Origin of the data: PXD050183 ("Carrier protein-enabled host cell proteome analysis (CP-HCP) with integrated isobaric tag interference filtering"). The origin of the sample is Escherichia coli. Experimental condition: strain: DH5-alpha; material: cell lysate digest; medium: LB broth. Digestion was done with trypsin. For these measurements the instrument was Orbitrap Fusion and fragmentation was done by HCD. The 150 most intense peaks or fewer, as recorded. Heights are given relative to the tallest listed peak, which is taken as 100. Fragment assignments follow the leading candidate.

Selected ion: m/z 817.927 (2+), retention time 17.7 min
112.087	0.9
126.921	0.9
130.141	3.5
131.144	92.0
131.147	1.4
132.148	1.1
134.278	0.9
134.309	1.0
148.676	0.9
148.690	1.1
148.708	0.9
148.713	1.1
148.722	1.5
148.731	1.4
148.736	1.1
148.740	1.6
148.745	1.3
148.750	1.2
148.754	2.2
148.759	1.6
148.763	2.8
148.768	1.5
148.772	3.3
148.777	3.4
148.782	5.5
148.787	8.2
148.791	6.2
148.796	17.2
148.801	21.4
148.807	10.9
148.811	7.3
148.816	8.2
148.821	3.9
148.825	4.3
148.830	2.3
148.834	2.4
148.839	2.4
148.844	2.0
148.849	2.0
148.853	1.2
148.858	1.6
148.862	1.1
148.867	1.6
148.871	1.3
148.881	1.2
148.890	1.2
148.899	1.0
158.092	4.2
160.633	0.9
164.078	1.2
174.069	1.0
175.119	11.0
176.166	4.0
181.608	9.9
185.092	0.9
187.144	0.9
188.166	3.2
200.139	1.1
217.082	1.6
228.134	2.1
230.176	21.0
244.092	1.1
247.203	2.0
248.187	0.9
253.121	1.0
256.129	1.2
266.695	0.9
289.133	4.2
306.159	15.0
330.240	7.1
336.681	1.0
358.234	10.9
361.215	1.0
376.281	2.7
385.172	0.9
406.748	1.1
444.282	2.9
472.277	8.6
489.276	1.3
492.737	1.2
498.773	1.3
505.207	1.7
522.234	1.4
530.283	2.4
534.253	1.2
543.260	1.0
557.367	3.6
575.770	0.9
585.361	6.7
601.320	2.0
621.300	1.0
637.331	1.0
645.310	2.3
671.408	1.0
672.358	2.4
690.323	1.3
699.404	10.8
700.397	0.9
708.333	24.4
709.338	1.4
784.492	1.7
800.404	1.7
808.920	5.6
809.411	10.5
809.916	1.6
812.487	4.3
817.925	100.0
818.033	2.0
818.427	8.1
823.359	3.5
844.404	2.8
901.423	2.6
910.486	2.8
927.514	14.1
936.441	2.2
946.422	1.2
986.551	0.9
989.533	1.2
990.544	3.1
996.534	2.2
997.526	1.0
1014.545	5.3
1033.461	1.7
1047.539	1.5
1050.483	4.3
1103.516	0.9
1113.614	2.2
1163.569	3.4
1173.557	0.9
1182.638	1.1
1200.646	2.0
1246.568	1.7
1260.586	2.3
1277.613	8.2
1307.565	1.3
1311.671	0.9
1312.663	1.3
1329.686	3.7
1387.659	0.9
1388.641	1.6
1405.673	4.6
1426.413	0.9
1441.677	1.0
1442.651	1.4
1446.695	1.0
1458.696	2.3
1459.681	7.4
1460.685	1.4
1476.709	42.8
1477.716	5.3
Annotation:
y1	175.12
y2	306.16
y4	522.23
y5	621.30
y6	708.33
y7	823.36
y8	936.44
y9	1050.48
y10	1163.57
y11	1277.61
b1	358.23
b2	472.28
b3	585.36
b4	699.40
b5	812.49
b6	927.51
b7	1014.55
b8	1113.61
b9	1200.65
b10	1329.69
y1-NH3	158.09
y2-NH3	289.13
y4-NH3	505.21
y6-H2O	690.32
y9-NH3	1033.46
y11-NH3	1260.59
b6-NH3	910.49
b7-H2O	996.53
b9-H2O	1182.64
b10-H2O	1311.67
b10-NH3	1312.66
a1	330.24
a2	444.28
a3	557.37
a4	671.41
a5	784.49
a7	986.55
precursor-H2O++	808.92
precursor-NH3++	809.41
precursor++	817.93
internal NL-CO	200.14
internal SE	217.08
internal NL	228.13
R-NH3 immonium	112.09
tag reporter	130.14
tag reporter	131.14
tag reporter	131.15
tag reporter 13C	132.15
y6 13C	709.34
precursor-NH3++ 13C	809.92
precursor++ 13C	818.43
Potential peptides:
  [TMT6plex]-QNLNIDSVSEMR (99%)
Molecular formula: C64[13C]4H116N19[15N]O24S; Matched intensity: 57%; Cleavages seen: 11 of 11; Source protein: NADH-quinone oxidoreductase subunit K (nuoK, P0AFE6); Protein's organism: Escherichia coli; Order not fixed by the main ion series: none